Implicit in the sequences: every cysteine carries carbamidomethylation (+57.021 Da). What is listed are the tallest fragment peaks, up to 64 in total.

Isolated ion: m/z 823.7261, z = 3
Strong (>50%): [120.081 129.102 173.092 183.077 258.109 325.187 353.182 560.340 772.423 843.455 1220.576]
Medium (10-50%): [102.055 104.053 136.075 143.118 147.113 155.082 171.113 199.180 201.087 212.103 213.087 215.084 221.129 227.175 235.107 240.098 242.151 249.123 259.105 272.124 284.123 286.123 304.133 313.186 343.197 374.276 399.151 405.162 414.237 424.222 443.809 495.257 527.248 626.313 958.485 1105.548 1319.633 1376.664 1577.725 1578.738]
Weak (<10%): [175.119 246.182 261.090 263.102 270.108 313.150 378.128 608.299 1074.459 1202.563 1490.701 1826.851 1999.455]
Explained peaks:
mz,ion
147.113,y(1)
246.182,y(2)
374.276,y(3)
560.340,y(5)
772.423,y(7)
843.455,y(8)
958.485,y(9)
1105.548,y(10)
1220.576,y(11)
1319.633,y(12)
1376.664,y(13)
1490.701,y(14)
1577.725,y(15)
201.087,b(2)
258.109,b(3)
129.102,y(1)-H2O
1202.563,y(11)-H2O
183.077,b(2)-H2O
240.098,b(3)-H2O
353.182,b(4)-H2O
424.222,b(5)-H2O
495.257,b(6)-H2O
102.055,a(1)
173.092,a(2)
143.118,int. GL-CO
171.113,int. GL
213.087,int. PD
221.129,int. TF-CO
235.107,int. FS
242.151,int. AGL
249.123,int. TF
259.105,int. SNG
263.102,int. DF
270.108,int. PDG
272.124,int. GVD
284.123,int. DAP
286.123,int. AMT-H2O
304.133,int. AMT
313.186,int. AGLA
378.128,int. DFD
399.151,int. DAPD
414.237,int. GEKV
527.248,int. PDGEK
626.313,int. PDGEKV
104.053,Imm-M
120.081,Imm-F
1578.738,y(15) M+1
Rank 1: EAGLAAMTFSNGVDFDAPDGEKVK
Confidence in the match: very high
Molecular formula: C107H165N27O38S | Monoisotopic mass: 2468.1530 Da | Precursor error: +1.4 ppm | Cleavages seen: 15 of 23 | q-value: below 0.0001 | From protein: PTS fructose transporter subunit IIC (fruA, A0A0B7GV04) | Residues: 75-98 | Neutral mass: 2468.156 Da

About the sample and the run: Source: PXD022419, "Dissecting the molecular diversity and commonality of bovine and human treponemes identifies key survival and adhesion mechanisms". Experimental condition: material: cell pellet. Cleaved with trypsin. The instrument used was Q Exactive.